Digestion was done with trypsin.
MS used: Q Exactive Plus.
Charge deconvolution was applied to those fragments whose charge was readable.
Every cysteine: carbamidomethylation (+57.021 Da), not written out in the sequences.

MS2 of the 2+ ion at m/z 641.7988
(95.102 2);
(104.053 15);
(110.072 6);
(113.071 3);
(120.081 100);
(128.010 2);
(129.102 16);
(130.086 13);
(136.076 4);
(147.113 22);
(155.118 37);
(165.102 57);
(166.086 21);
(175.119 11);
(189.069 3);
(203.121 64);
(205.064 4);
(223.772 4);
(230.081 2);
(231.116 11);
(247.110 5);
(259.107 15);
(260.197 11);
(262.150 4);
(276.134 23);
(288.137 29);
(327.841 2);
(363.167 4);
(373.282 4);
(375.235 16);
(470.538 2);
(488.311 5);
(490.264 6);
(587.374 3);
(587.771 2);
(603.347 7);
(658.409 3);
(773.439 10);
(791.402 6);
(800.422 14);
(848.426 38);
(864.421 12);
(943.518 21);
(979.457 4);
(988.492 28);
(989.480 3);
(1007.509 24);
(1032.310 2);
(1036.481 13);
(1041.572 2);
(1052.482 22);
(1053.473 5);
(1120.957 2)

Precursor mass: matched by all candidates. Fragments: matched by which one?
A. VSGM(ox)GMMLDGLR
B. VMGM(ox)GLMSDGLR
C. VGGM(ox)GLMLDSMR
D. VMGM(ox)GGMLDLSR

Choice D (VMGM(ox)GGMLDLSR). b and y ions matched: 1 for A, 6 for B, 1 for C and 10 for D.

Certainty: highly likely
Next best: VM(ox)GMGGMLDLSR (less likely)
Peaks accounted for (best match): 104.053 = immonium M; 175.119 = y1; 203.121 = a2; 231.116 = b2; 262.150 = y2; 288.137 = b3; 375.235 = y3; 490.264 = y4; 603.347 = y5; 791.402 = y7; 848.426 = y8; 988.492 = y10-CH4SO; 1052.482 = y10